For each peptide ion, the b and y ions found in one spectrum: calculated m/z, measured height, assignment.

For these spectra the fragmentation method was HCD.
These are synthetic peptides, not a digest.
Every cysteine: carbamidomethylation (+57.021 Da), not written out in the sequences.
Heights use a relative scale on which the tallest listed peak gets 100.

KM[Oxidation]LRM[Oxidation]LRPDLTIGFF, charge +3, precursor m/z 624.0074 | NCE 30
166.086 84 y1
273.165 1 b4^2+
313.155 21 y2
370.176 2 y3
481.275 1 b7^2+
483.260 1 y4
587.315 9 b9^2+
643.857 4 b10^2+
694.381 25 b11^2+
750.923 17 b12^2+
779.434 100 b13^2+
852.968 41 b14^2+

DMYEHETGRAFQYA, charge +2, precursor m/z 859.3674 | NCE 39
247.075 93 b2
253.118 26 y2
410.138 24 b3
560.230 24 b9^2+
590.281 18 y10^2+
676.240 16 b5
805.282 11 b6
812.405 35 y7
913.453 92 y8
1042.495 100 y9
1179.554 66 y10
1308.597 19 y11

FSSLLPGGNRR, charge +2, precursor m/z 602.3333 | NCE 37
175.119 69 y1
235.108 23 b2
322.140 35 b3
328.683 72 y6^2+
331.220 5 y2
385.225 16 y7^2+
435.224 10 b4
441.767 6 y8^2+
485.283 22 y9^2+
502.284 6 y4
528.799 14 y10^2+
548.308 3 b5
559.306 4 y5
656.359 100 y6
769.443 12 y7
969.559 7 y9
1029.548 3 b10
1056.591 3 y10

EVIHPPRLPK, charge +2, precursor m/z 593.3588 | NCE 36
147.113 6 y1
229.118 12 b2
244.166 3 y2
354.232 6 y6^2+
422.761 10 y7^2+
479.261 5 b4
513.351 4 y4
610.404 10 y5
707.456 100 y6
844.515 14 y7
957.599 3 y8

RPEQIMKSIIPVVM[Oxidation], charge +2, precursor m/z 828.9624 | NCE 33
166.053 38 y1
265.122 61 y2
364.190 5 y3
461.243 100 y4
485.761 8 b8^2+
542.303 8 b9^2+
574.327 7 y5
598.845 8 b10^2+
624.346 11 b5
647.371 9 b11^2+
696.905 12 b12^2+
746.439 6 b13^2+
755.387 19 b6
883.482 8 b7
970.514 6 b8
1083.598 29 b9
1196.682 100 b10
1392.803 9 b12

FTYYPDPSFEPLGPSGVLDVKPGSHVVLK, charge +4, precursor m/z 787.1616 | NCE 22
147.113 1 y1
249.123 2 b2
412.187 3 b3
532.335 2 y10^2+
544.654 6 y16^3+
563.661 5 y17^3+
575.250 8 b4
633.707 54 y19^3+
672.303 1 b5
676.721 4 y20^3+
725.744 2 y21^3+
787.106 100 y23^3+
816.478 25 y16^2+
836.499 3 y8
844.988 21 y17^2+
857.799 10 y25^3+
901.530 4 y18^2+
950.057 43 y19^2+
971.415 3 b8
1014.578 3 y20^2+
1088.112 1 y21^2+
1118.483 4 b9
1247.526 9 b10

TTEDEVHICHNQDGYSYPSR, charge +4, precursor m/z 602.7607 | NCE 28
180.106 8 y3^2+
203.103 30 b2
359.204 43 y3
522.267 20 y4
546.227 4 b14^3+
609.299 31 y5
611.609 6 y15^3+
654.623 5 y16^3+
662.289 7 y11^2+
692.966 18 y17^3+
735.980 100 y18^3+
742.305 10 y12^2+
769.663 48 y19^3+
772.362 9 y6
798.847 11 y13^2+
818.836 9 b14^2+
829.384 21 y7
944.411 20 y8

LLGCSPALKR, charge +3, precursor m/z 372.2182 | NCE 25
175.119 10 y1
227.175 13 b2
244.171 1 y4^2+
292.698 17 y5^2+
303.214 4 y2
336.214 16 y6^2+
416.229 13 y7^2+
416.298 5 y3
444.740 100 y8^2+
487.335 6 y4
501.282 46 y9^2+
584.388 51 y5
671.420 42 y6
831.451 4 y7
888.472 5 y8

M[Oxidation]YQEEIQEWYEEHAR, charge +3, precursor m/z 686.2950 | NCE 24
175.119 6 y1
192.111 2 y3^2+
246.156 9 y2
256.632 3 y4^2+
311.106 38 b2
321.154 4 y5^2+
383.215 10 y3
402.685 18 y6^2+
439.165 31 b3
495.725 28 y7^2+
512.258 18 y4
560.246 16 y8^2+
568.207 12 b4
624.276 26 y9^2+
641.300 45 y5
680.818 34 y10^2+
697.250 26 b5
745.339 42 y11^2+
804.363 62 y6
809.860 90 y12^2+
873.890 100 y13^2+
938.392 10 b7
955.421 27 y14^2+
990.443 34 y7
1067.435 20 b8
1119.485 23 y8
1247.544 8 y9
1253.514 4 b9
1360.628 2 y10
1489.671 2 y11

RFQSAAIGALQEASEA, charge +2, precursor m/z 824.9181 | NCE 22
304.177 3 b2
377.167 14 y4
432.235 9 b3
519.267 5 b4
590.305 19 b5
636.838 72 b12^2+
780.394 100 b15^2+
818.389 16 y8
831.447 33 b8
1059.532 6 y11
1272.670 36 b12

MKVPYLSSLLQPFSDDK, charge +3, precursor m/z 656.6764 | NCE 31
147.113 5 y1
260.143 8 b2
262.140 12 y2
306.137 1 y5^2+
354.664 14 y6^2+
359.211 11 b3
366.709 1 b6^2+
377.167 5 y3
453.741 2 b8^2+
456.264 1 b4
464.199 17 y4
510.283 1 b9^2+
566.825 1 b10^2+
611.267 11 y5
619.327 4 b5
708.320 100 y6
732.411 6 b6
796.431 1 b14^2+
805.409 1 y14^2+
836.378 7 y7
906.475 10 b8
949.463 13 y8
1019.559 15 b9
1062.547 2 y9
1132.643 5 b10
1149.579 2 y10
1236.611 3 y11
1260.702 2 b11
1349.695 1 y12

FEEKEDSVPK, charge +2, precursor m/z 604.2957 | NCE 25
147.113 4 y1
244.166 100 y2
277.118 21 b2
343.234 1 y3
401.719 1 y7^2+
406.161 7 b3
430.266 17 y4
466.240 36 y8^2+
530.761 9 y9^2+
534.256 2 b4
545.293 5 y5
663.298 3 b5
674.336 12 y6
778.325 19 b6
802.430 13 y7
865.357 3 b7
931.473 26 y8
964.426 52 b8
1060.516 2 y9